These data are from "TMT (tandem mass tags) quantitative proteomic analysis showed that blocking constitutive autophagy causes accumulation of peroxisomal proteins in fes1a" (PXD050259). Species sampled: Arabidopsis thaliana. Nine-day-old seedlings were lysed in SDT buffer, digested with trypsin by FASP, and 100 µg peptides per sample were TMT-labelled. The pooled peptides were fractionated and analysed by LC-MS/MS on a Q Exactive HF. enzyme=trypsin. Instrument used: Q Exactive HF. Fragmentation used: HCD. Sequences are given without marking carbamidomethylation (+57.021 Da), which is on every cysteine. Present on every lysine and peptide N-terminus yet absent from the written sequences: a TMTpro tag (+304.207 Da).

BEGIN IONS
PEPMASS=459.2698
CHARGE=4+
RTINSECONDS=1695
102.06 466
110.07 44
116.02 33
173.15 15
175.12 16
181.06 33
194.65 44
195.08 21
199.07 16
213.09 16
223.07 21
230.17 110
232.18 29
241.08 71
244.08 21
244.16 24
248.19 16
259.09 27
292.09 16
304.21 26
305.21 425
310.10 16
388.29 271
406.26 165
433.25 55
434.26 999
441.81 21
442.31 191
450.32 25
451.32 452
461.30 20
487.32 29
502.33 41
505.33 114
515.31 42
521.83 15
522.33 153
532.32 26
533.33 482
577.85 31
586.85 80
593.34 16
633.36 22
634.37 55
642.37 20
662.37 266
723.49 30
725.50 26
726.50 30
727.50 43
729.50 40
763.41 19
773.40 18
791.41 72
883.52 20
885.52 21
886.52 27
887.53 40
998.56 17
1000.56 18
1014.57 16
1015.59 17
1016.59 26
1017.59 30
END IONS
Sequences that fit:
* EVEECKK, probability 99%
Modifications: only the fixed ones | Elemental formula: C61[13C]21H139N13[15N]6O24S | Mass error: +0.7 ppm | Backbone bonds with an ion: 6 of 6 | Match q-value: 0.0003 | Observed mass: 1833.050 Da
Assigned peaks: 102.06 (Imm-E), 241.08 (EE-H2O internal), 259.09 (EE internal), 305.21 (tag ion), 406.26 (a1), 434.26 (b1), 442.31 (y2^2+), 451.32 (y1), 505.33 (a2), 515.31 (b2-H2O), 522.33 (y3^2+), 533.33 (b2), 577.85 (y4-H2O^2+), 586.85 (y4^2+), 593.34 (CK internal), 634.37 (a3), 642.37 (y5-H2O^2+), 662.37 (b3), 763.41 (a4), 773.40 (b4-H2O), 791.41 (b4)